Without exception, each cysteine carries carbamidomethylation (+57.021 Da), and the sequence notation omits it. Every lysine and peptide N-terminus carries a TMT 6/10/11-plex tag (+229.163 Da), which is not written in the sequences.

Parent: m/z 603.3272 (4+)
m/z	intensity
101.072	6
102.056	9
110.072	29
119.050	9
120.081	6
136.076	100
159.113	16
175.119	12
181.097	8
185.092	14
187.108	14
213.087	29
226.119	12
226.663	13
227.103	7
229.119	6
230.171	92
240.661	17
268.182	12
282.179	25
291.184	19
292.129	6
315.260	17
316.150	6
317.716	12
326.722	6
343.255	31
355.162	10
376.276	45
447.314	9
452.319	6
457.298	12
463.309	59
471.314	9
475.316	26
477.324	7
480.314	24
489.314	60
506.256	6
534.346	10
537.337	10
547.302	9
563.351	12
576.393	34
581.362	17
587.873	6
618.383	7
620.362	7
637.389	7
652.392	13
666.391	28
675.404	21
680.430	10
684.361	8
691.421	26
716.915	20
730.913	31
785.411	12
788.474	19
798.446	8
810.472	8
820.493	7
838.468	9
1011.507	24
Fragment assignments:
101.072 → imm Q
102.056 → imm E
110.072 → imm H
136.076 → imm Y
175.119 → y1
230.171 → intact tag
240.661 → b2++
282.179 → b3-H2O++
291.184 → b3++
315.260 → a1
316.150 → internal SVE
343.255 → b1
452.319 → a2
480.314 → b2
506.256 → y8++
547.302 → y4
563.351 → b3-H2O
581.362 → b3
680.430 → b4
684.361 → y5
785.411 → y6
1011.507 → y8
Likeliest peptide: LHTVYQSVELPETHQMLR
Confidence in the match: very strong, 99%
Molecular formula: C104[13C]4H173N28[15N]O31S
Monoisotopic mass: 2409.2678 Da
Share of listed intensity explained: 42%
Bond coverage: 9 of 17
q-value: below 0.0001
Protein match: Short-chain specific acyl-CoA dehydrogenase, mitochondrial (Acads, Q07417)
Location: 25-42
Organism: Mus musculus
Order not fixed by the main ion series: Y5-L10, P11-E12, Q15-L17
Apparently also in the isolation window: LNYKPQEEYPDLSK (4+, m/z 603.59): y1 376.276, b2 457.298, y2 463.309, y3 576.393, b3 620.362, y4 691.421, y5 788.474

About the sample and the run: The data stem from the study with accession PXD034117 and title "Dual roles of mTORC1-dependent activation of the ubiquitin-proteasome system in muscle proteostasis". Derived from Mus musculus. The proteins underwent trypsin digestion. MS instrument: Q Exactive HF.